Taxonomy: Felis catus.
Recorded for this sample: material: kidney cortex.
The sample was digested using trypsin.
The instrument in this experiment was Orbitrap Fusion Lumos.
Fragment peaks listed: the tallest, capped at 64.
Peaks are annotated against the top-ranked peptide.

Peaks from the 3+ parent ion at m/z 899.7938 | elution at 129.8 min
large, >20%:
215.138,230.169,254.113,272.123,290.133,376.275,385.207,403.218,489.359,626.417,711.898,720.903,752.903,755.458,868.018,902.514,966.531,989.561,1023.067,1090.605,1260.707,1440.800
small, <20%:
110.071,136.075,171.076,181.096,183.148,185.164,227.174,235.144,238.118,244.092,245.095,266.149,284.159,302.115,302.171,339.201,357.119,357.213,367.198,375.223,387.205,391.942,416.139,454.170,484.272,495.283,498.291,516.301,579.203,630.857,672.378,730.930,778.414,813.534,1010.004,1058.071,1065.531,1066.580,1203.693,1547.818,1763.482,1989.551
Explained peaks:
376.275	y1 +K(+229.16)
489.359	y2 +L
626.417	y3 +H
755.458	y4 +E
989.561	y6 +SF
495.283	y6²⁺
1090.605	y7 +T
1203.693	y8 +L
1260.707	y9 +G
630.857	y9²⁺
752.903	y11²⁺ +PM(+15.99)
290.133	b3 +TST
403.218	b4 +L
516.301	b5 +I
1440.800	y11-CH4SO
720.903	y11-CH4SO²⁺
171.076	b2-H2O
272.123	b3-H2O
385.207	b4-H2O
498.291	b5-H2O
375.223	a4
215.138	internal-TL
227.174	internal-LI
244.092	internal-DQ
245.095	internal-PM(+15.99)
284.159	internal-STL-H2O
302.115	internal-PM(+15.99)G
302.171	internal-STL
416.139	internal-GDQD
110.071	immonium H
136.075	immonium Y
230.169	whole tag
Best match: TSTLIVYGDQDPM(+15.99)GLTSFEHLK(+229.16) (prob. 85%) or TSTLIVYGDQDP(+15.99)MGLTSFEHLK(+229.16) (prob. 10%)
Molecular formula: C117[13C]4H190N27[15N]O39S | Precursor error: +0.9 ppm | Intensity explained: 69% | Cleavages seen: 12 of 21 | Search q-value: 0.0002 | Organism: Felis catus | Neutral mass: 2696.360 Da